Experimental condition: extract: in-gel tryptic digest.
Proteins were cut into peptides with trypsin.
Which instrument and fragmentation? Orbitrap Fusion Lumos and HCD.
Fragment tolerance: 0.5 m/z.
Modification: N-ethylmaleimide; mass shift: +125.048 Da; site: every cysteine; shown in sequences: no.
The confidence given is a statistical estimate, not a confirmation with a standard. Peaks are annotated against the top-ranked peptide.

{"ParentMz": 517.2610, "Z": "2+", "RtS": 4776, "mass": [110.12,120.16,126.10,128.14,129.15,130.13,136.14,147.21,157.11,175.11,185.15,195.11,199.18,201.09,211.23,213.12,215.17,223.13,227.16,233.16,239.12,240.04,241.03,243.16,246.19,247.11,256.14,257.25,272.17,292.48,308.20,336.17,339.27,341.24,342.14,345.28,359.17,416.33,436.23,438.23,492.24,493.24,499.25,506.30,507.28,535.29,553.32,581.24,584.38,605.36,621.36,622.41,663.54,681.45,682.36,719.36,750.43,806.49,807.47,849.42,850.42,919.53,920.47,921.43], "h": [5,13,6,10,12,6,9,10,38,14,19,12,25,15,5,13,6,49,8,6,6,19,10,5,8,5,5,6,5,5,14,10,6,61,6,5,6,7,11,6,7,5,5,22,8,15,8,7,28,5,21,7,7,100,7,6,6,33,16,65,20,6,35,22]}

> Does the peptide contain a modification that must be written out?
Modifications to report: none.

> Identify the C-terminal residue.
R, arginine.

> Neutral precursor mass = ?
Neutral mass = 2 × (m/z − 1.00728) = 1032.507 Da.

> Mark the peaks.
175.11 y1 +R, 246.19 y2 +A, 359.17 y3 +L, 506.30 y4 +F, 621.36 y5 +D, 849.42 y6 +C, 920.47 y7 +A, 185.15 b2 +LA, 341.24 y3-H2O, 157.11 a2, 120.16 F immonium, 507.28 y4 M+1, 622.41 y5 M+1, 850.42 y6 M+1, 921.43 y7 M+1

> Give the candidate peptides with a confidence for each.
LACDFLAR
ID confidence: confident
Other contenders: n/a

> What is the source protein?
pre-rRNA 2'-O-ribose RNA methyltransferase FTSJ3 (FTSJ3, Q8IY81, Homo sapiens), residues 143 to 150; the same sequence is also encoded elsewhere (other genes: 1).

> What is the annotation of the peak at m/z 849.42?
The signal at m/z 849.42 is annotated y6: the last 6 residues (CDFLAR), charge 1+.

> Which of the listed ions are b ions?
b2.